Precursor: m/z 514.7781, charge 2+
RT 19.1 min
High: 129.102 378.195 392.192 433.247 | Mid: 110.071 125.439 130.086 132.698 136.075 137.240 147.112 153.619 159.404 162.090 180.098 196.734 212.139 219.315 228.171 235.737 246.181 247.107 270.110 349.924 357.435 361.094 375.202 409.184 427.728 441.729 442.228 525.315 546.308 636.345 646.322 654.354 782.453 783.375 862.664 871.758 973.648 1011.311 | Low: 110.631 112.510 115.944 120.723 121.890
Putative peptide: [Delta:H(2)C(2)]-YGKEAAHVK - leaning
Observed mass: 1027.542 Da
Assigned peaks:
  110.071 imm. H
  129.102 y1-H2O
  130.086 y1-NH3
  136.075 imm. Y
  147.112 y1
  162.090 a1
  228.171 y2-H2O
  246.181 y2
  247.107 b2
  375.202 b3
  392.192 b7 2+
  409.184 EAAH internal
  441.729 b8 2+
  525.315 y5
  636.345 y6-H2O
  646.322 b6
  654.354 y6
  782.453 y7
  783.375 b7

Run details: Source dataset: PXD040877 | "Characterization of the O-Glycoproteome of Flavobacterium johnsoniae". The sample is from Flavobacterium johnsoniae UW101. Recorded for this sample: strain: UW101; extract: SDS-PAGE gel bands, trypsin digest. Proteins were digested with trypsin. Instrument = Orbitrap Fusion Lumos.